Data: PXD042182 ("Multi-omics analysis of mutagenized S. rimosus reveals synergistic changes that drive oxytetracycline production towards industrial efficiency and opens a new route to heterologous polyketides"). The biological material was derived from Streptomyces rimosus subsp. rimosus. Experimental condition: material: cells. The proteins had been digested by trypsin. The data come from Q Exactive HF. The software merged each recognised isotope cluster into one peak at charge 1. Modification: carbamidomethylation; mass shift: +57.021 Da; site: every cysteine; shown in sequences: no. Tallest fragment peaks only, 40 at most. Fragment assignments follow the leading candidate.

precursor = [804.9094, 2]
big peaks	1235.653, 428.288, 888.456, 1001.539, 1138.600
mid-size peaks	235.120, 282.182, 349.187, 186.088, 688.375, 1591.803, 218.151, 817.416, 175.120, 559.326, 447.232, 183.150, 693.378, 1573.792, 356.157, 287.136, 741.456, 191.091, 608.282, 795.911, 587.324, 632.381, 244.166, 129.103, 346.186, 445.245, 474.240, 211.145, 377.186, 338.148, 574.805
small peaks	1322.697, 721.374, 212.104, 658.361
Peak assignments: y11 at 1235.653, y8 at 888.456, y9 at 1001.539, y10 at 1138.600, PH internal at 235.120, b2 at 186.088, y6 at 688.375, y7 at 817.416, y1 at 175.120, y4 at 447.232, b4-H2O at 356.157, b3 at 287.136, b6 at 608.282, parent-H2O²⁺ at 795.911, y3 at 346.186, y12 at 1322.697
Plausible peptides: {"ANTSPHLAEQLTGNR": 0.99}
Modified residues: none | Molecular formula: C66H109N23O24 | Calculated monoisotopic mass: 1607.8016 Da | Intensity explained: 57% | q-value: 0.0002 | Species: Streptomyces rimosus | Order taken from the database: A1-N2, Q10-L11, G13-N14